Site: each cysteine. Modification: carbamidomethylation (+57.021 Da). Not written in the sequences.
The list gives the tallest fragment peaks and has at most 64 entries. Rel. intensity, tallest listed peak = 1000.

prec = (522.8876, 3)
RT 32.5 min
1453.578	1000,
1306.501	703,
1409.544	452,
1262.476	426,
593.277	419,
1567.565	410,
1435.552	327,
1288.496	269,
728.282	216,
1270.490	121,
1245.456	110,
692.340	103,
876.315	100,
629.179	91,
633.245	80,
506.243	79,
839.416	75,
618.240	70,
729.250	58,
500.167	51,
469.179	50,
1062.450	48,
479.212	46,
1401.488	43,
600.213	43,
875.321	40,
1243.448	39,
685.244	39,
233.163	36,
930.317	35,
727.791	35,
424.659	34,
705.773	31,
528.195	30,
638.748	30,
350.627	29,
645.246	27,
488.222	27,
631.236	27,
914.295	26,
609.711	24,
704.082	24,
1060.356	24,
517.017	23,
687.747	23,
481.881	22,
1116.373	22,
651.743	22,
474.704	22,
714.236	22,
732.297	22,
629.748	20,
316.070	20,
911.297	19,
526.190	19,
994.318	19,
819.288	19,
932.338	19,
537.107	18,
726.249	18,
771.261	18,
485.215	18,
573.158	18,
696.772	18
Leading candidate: LFADEVFVSEETK and an iron(III) ion in place of three protons (+52.911 Da), position not fixed by the fragments 90%
Protein match: Pyruvate decarboxylase (PDIGIT_LOCUS11556, A0A9W4UQC2)
Neutral mass: 1565.641 Da
Identified fragments:
ion	m/z
y(4)	506.243
y(5)	593.277
y(6)	692.340
y(7)	839.416
y(10)²⁺	618.240
y(11)	1306.501
y(12)	1453.578
b(5)	629.179
b(7)	875.321
y(10)-NH3²⁺	609.711
y(11)-H2O	1288.496
y(11)-NH3²⁺	645.246
y(12)-H2O	1435.552
a(2)	233.163

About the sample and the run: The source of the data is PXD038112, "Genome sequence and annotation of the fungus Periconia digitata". Organism of origin: Periconia digitata. The sample: strain: Y3 (CNCM I-4278); material: mycelium. Proteins were cut into peptides with trypsin. Instrument = timsTOF Pro.